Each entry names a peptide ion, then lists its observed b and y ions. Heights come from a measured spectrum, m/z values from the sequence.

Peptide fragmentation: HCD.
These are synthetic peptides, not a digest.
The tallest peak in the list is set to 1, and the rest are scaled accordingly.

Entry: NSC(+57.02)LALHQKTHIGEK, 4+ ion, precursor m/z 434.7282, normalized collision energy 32
1077.580 [0.05] (y9)
940.521 [0.18] (y8)
812.462 [0.22] (y7)
767.912 [0.03] (y13 2+)
702.364 [0.20] (b12 2+)
687.896 [0.55] (y12 2+)
684.367 [0.31] (y6)
631.354 [0.92] (y11 2+)
595.836 [0.57] (y10 2+)
583.320 [0.21] (y5)
541.287 [0.13] (y14 3+)
539.294 [1.00] (y9 2+)
512.277 [0.15] (y13 3+)
470.764 [0.12] (y8 2+)
458.933 [0.55] (y12 3+)
446.261 [0.39] (y4)
421.239 [0.96] (y11 3+)
406.735 [0.06] (y7 2+)
397.560 [0.32] (y10 3+)
362.113 [0.05] (b3)
359.865 [0.36] (y9 3+)
342.687 [0.07] (y6 2+)
333.177 [0.60] (y3)
292.164 [0.09] (y5 2+)
276.155 [0.10] (y2)
223.634 [0.03] (y4 2+)
202.082 [0.23] (b2)
147.113 [0.62] (y1)

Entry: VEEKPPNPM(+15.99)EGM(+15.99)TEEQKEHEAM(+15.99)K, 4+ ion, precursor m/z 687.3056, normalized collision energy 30
1130.980 [0.18] (y19 2+)
976.905 [0.19] (y16 2+)
888.424 [0.07] (y7)
883.049 [0.28] (y22 3+)
854.861 [0.14] (y14 2+)
840.035 [0.50] (y21 3+)
797.020 [0.15] (y20 3+)
794.404 [0.31] (b7)
790.340 [0.14] (y13 2+)
754.322 [0.55] (y19 3+)
688.312 [1.00] (y11 2+)
651.606 [0.67] (y16 3+)
637.788 [0.04] (y10 2+)
631.287 [0.09] (y5)
508.745 [0.05] (y8 2+)
486.256 [0.06] (b4)
446.232 [0.05] (b8 2+)
397.706 [0.07] (b7 2+)
365.185 [0.05] (y3)
358.161 [0.05] (b3)
229.118 [0.49] (b2)
147.113 [0.09] (y1)

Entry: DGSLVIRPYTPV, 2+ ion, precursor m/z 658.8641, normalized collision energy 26
1102.589 [0.97] (b10)
1057.641 [0.10] (y9)
1001.541 [0.08] (b9)
944.556 [0.49] (y8)
845.488 [0.68] (y7)
741.425 [0.19] (b7)
732.404 [0.27] (y6)
600.325 [0.02] (b11 2+)
585.324 [0.02] (b6)
576.303 [0.06] (y5)
551.798 [0.02] (b10 2+)
472.240 [0.15] (b5)
373.172 [0.17] (b4)
316.187 [0.07] (y3)
260.088 [0.21] (b3)
215.139 [1.00] (y2)
173.056 [0.03] (b2)

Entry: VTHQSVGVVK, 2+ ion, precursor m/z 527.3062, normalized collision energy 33
954.537 [0.04] (y9)
907.500 [0.05] (b9)
853.489 [0.21] (y8)
808.431 [0.21] (b8)
716.430 [0.38] (y7)
709.363 [0.27] (b7)
652.341 [0.04] (b6)
588.372 [0.27] (y6)
553.273 [0.06] (b5)
501.340 [0.03] (y5)
477.772 [0.40] (y9 2+)
466.241 [0.08] (b4)
427.248 [1.00] (y8 2+)
402.271 [0.08] (y4)
345.250 [0.02] (y3)
338.182 [0.12] (b3)
246.181 [0.25] (y2)
201.123 [0.07] (b2)
147.113 [0.33] (y1)

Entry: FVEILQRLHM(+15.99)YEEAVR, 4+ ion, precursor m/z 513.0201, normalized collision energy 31
913.408 [0.10] (y7)
901.965 [0.06] (y14 2+)
837.443 [0.21] (y13 2+)
780.901 [0.68] (y12 2+)
766.373 [0.27] (y6)
724.359 [0.30] (y11 2+)
660.330 [0.10] (y10 2+)
634.668 [0.42] (y15 3+)
603.310 [0.17] (y5)
601.645 [1.00] (y14 3+)
558.631 [0.20] (y13 3+)
525.737 [0.08] (y8 2+)
520.937 [0.16] (y12 3+)
474.267 [0.20] (y4)
457.208 [0.02] (y7 2+)
376.187 [0.02] (b3)
345.224 [0.10] (y3)
247.144 [0.23] (b2)
175.119 [0.10] (y1)

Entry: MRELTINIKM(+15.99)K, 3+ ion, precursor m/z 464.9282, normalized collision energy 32
1099.629 [0.02] (b9)
971.534 [0.03] (b8)
863.502 [0.01] (y7)
858.450 [0.21] (b7)
762.454 [0.06] (y6)
744.407 [0.21] (b6)
649.370 [0.30] (y5)
631.323 [1.00] (b5)
623.836 [0.01] (b10 2+)
535.327 [0.18] (y4)
530.276 [0.34] (b4)
432.255 [0.01] (y7 2+)
429.729 [0.01] (b7 2+)
422.243 [0.28] (y3)
417.191 [0.17] (b3)
381.731 [0.03] (y6 2+)
372.707 [0.01] (b6 2+)
325.189 [0.06] (y5 2+)
316.165 [0.12] (b5 2+)
294.148 [0.26] (y2)
288.149 [0.04] (b2)
268.167 [0.04] (y4 2+)
265.641 [0.01] (b4 2+)
209.099 [0.02] (b3 2+)
147.113 [0.17] (y1)

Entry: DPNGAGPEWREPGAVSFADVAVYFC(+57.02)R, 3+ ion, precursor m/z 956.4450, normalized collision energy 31
1334.620 [0.33] (y11)
1328.124 [0.21] (y24 2+)
1271.103 [0.40] (y23 2+)
1247.588 [0.26] (y10)
1242.592 [0.13] (y22 2+)
1207.073 [1.00] (y21 2+)
1178.563 [0.38] (y20 2+)
1100.519 [0.42] (y9)
1065.515 [0.31] (y18 2+)
1029.482 [0.43] (y8)
977.440 [0.10] (b19 2+)
914.455 [0.47] (y7)
815.387 [0.60] (y6)
744.350 [0.26] (y5)
645.281 [0.25] (y4)
512.210 [0.09] (b6)
482.218 [0.10] (y3)
455.188 [0.26] (b5)
384.151 [0.25] (b4)
213.087 [0.10] (b2)
175.119 [0.15] (y1)

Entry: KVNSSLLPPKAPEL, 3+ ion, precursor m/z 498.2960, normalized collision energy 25
751.435 [0.86] (y7)
742.446 [0.52] (b7)
681.393 [0.34] (b13 2+)
654.382 [0.30] (y6)
629.362 [0.82] (b6)
568.345 [0.04] (b11 2+)
516.278 [0.07] (b5)
432.763 [0.03] (y8 2+)
429.234 [0.02] (y4)
376.221 [1.00] (y7 2+)
371.727 [0.03] (b7 2+)
358.197 [0.04] (y3)
315.184 [0.01] (b6 2+)
261.145 [0.01] (y2)
132.102 [0.37] (y1)

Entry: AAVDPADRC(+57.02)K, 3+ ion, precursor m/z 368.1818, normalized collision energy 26
861.388 [0.06] (y7)
746.361 [0.27] (y6)
649.309 [0.13] (y5)
578.271 [0.07] (y4)
516.251 [0.07] (y9 2+)
480.732 [0.10] (y8 2+)
463.245 [0.04] (y3)
431.198 [0.20] (y7 2+)
373.684 [1.00] (y6 2+)
325.158 [0.01] (y5 2+)
147.113 [0.01] (y1)
143.081 [0.11] (b2)

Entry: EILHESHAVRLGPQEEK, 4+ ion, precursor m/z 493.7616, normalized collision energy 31
740.381 [0.29] (y13 2+)
675.860 [0.12] (y12 2+)
632.344 [0.10] (y11 2+)
609.311 [0.10] (b16 3+)
577.304 [0.76] (y15 3+)
566.297 [0.07] (b15 3+)
563.814 [0.41] (y10 2+)
539.609 [1.00] (y14 3+)
528.296 [0.20] (y9 2+)
523.283 [0.05] (b14 3+)
493.923 [0.69] (y13 3+)
450.909 [0.11] (y12 3+)
421.898 [0.05] (y11 3+)
400.711 [0.26] (y7 2+)
276.155 [0.21] (y2)
243.134 [0.15] (b2)
147.113 [0.57] (y1)

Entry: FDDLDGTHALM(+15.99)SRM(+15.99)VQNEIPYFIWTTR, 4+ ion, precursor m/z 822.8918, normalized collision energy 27
1307.091 [0.01] (b22 2+)
1103.499 [0.16] (b19 2+)
1083.562 [0.45] (y8)
1046.957 [0.29] (b18 2+)
1029.017 [0.01] (y16 2+)
986.509 [0.05] (y7)
982.435 [0.06] (b17 2+)
925.414 [0.06] (b16 2+)
861.385 [0.02] (b15 2+)
823.446 [1.00] (y6)
738.333 [0.01] (b13 2+)
698.307 [0.08] (b18 3+)
676.378 [0.09] (y5)
655.293 [0.02] (b17 3+)
606.241 [0.01] (b5)
598.827 [0.01] (y9 2+)
563.294 [0.12] (y4)
542.285 [0.21] (y8 2+)
491.214 [0.01] (b4)
412.227 [0.01] (y6 2+)
378.130 [0.04] (b3)
377.214 [0.03] (y3)
276.167 [0.01] (y2)
263.103 [0.04] (b2)
175.119 [0.03] (y1)

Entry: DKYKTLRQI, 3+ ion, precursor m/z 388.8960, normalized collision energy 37
921.552 [0.06] (y7)
905.520 [0.02] (b7)
758.488 [0.21] (y6)
630.393 [1.00] (y5)
535.287 [0.04] (b4)
529.346 [0.73] (y4)
461.279 [0.02] (y7 2+)
453.264 [0.03] (b7 2+)
416.262 [0.79] (y3)
407.193 [0.22] (b3)
379.748 [0.04] (y6 2+)
260.160 [0.04] (y2)
244.129 [0.22] (b2)
132.102 [0.11] (y1)